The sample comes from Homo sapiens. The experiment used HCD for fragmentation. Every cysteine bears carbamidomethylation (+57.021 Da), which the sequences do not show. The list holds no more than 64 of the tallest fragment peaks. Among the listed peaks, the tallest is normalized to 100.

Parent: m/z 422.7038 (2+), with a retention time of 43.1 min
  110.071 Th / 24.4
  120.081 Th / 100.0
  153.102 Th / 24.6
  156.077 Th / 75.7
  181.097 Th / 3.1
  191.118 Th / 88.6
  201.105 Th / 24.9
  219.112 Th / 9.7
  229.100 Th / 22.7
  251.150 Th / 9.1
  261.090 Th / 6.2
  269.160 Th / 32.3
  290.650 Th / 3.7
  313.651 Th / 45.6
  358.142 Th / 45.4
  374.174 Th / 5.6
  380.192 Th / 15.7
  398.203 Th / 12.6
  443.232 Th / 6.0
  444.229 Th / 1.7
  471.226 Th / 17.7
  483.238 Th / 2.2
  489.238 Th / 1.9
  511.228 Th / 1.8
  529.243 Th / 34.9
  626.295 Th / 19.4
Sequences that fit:
- AFPMELH (prob. 99%)
Cleavages seen: 5 of 6
From protein: Carbonic anhydrase-related protein (CA8, P35219)
Protein positions: 135-141
Organism: Homo sapiens
Order not fixed by the main ion series: A1-F2
What each peak is:
* 120.081 = imm F
* 191.118 = a2
* 156.077 = y1
* 313.651 = y5^2
* 358.142 = PME internal
* 529.243 = y4
* 269.160 = y2
* 201.105 = PM-CO internal
* 110.071 = imm H
* 229.100 = PM internal
* 626.295 = y5
* 471.226 = PMEL internal
* 380.192 = y3-H2O
* 398.203 = y3
* 219.112 = b2
* 251.150 = y2-H2O
* 261.090 = ME internal
* 374.174 = MEL internal
* 511.228 = y4-H2O